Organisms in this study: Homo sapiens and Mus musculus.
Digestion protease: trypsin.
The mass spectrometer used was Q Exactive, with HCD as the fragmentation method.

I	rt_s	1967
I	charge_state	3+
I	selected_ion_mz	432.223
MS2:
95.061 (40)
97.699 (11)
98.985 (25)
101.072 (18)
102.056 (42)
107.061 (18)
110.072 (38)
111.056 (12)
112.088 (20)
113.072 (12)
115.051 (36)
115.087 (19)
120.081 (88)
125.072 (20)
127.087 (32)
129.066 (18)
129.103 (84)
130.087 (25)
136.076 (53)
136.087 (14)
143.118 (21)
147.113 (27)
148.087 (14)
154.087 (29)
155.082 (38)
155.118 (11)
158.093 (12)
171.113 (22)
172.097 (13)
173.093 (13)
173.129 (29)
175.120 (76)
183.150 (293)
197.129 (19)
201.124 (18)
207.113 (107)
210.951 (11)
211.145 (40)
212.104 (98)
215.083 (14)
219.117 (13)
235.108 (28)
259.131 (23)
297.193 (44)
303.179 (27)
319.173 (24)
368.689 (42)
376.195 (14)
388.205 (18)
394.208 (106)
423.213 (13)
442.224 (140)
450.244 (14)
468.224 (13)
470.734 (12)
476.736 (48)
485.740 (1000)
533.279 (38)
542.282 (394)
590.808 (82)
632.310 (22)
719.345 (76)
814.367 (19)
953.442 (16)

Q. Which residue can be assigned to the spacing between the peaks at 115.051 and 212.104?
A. That is a gap of 97.053, so it matches proline (P) (residue mass 97.053).

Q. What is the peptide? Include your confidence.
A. GGPISFSSSRSGR (confidence 0.99)

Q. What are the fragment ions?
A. y9++ 485.740, y10++ 542.282, internal PI-CO 183.150, y8++ 442.224, internal SF-CO 207.113, b5-H2O 394.208, b3 212.104, Imm-F 120.081, y11++ 590.808, y7-NH3 719.345, y1 175.120, y9-H2O++ 476.736, y7++ 368.689, internal PI 211.145, y10-H2O++ 533.279, internal GP 155.082, b2 115.051, internal GP-CO 127.087, internal IS-CO 173.129, internal SF 235.108, y3 319.173, y6-NH3 632.310, Imm-R-NH3 112.088, internal IS 201.124, y9-NH3 953.442, y1-NH3 158.093

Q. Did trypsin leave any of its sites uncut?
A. Yes, 1: after R10.

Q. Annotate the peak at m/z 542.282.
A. Ion y10++ is the peak at m/z 542.282: the last 10 residues (ISFSSSRSGR), charge 2+.